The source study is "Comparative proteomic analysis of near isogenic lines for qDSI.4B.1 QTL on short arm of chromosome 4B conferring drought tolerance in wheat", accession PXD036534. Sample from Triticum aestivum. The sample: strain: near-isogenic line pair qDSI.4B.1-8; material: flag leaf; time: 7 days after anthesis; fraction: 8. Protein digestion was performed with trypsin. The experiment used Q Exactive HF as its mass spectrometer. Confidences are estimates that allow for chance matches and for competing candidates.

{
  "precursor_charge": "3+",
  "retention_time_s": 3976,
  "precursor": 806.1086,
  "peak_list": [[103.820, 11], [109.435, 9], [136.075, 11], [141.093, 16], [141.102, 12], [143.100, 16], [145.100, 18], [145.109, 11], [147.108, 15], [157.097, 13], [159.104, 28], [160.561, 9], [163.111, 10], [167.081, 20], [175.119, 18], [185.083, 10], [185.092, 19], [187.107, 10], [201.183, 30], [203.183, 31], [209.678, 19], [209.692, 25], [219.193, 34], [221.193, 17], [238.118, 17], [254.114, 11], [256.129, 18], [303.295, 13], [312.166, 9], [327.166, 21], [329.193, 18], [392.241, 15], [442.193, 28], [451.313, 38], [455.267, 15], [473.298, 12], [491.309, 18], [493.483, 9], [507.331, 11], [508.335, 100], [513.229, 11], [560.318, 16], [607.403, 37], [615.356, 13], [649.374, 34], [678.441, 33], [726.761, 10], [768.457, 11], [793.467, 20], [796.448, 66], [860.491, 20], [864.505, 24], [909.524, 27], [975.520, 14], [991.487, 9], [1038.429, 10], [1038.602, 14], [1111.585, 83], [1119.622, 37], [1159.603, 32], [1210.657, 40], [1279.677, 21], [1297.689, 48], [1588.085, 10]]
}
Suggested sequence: [iTRAQ8plex]-SVTGFLSDVSPSAADAVGK[iTRAQ8plex]
P(correct): 99%
PTMs: an iTRAQ 8-plex tag on the N-terminus and an iTRAQ 8-plex tag on K19; Chemical formula: C92[13C]14H174N26[15N]2O35; Calculated monoisotopic mass: 2415.3107 Da; Intensity explained: 59%; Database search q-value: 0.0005
Peak assignments:
mz,ion
508.335,y2
1111.585,b8
796.448,b5
1297.689,b10
1210.657,b9
451.313,y1
1119.622,y9
607.403,y3
649.374,b4
678.441,y4
442.193,int PSAAD
909.524,b6
864.505,y6
1279.677,b10-H2O
327.166,int PSAA
793.467,y5
167.081,int SP-H2O
185.092,int SP
491.309,b2
256.129,int PSA
238.118,int PSA-H2O
560.318,y9++
392.241,b1
157.097,int VG
473.298,b2-H2O
513.229,int PSAADA
187.107,int VS